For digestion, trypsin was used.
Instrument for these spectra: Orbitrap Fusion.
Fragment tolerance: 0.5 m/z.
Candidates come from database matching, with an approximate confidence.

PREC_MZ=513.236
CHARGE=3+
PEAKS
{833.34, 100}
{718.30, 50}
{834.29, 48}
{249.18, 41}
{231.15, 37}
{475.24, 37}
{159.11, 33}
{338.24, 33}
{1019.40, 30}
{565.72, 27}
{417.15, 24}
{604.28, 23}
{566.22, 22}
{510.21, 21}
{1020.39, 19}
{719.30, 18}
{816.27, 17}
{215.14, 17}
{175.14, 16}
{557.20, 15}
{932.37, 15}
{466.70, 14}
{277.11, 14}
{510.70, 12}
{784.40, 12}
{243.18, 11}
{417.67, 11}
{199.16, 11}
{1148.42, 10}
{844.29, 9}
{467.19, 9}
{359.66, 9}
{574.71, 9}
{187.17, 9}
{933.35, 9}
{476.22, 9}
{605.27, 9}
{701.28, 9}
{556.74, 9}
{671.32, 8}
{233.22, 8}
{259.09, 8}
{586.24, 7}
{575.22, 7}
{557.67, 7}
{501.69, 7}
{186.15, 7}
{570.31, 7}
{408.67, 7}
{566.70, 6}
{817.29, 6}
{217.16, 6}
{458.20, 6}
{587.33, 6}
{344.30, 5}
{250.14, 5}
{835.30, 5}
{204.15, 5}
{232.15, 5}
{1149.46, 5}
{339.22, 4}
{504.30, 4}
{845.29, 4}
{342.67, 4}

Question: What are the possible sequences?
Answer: EFIESVDNEHYR
Confidence: very strong, 99%
Next best: none found

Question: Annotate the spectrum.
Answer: 175.14 -> y1, 249.18 -> a2, 259.09 -> b2-18, 277.11 -> b2, 338.24 -> y2, 344.30 -> b6-18(2+), 359.66 -> y5(2+), 417.15 -> y6(2+), 466.70 -> y7(2+), 475.24 -> y3, 476.22 -> y3 iso1, 510.21 -> y8(2+), 565.72 -> y9-18(2+), 574.71 -> y9(2+), 586.24 -> y4-18, 604.28 -> y4, 605.27 -> y4 iso1, 701.28 -> y5-17, 718.30 -> y5, 719.30 -> y5 iso1, 816.27 -> y6-17, 817.29 -> y6-17 iso1, 833.34 -> y6, 834.29 -> y6 iso1, 932.37 -> y7, 933.35 -> y7 iso1, 1019.40 -> y8, 1020.39 -> y8 iso1, 1148.42 -> y9, 1149.46 -> y9 iso1

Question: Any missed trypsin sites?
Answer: Missed sites: 0.

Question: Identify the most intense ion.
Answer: mz=833.34; ion=y6; description=the last 6 residues (DNEHYR), charge 1+

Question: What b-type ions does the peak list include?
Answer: b2.

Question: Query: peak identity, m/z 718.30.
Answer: The peak at m/z 718.30 is the ion y5, which here means the last 5 residues (NEHYR), charge 1+.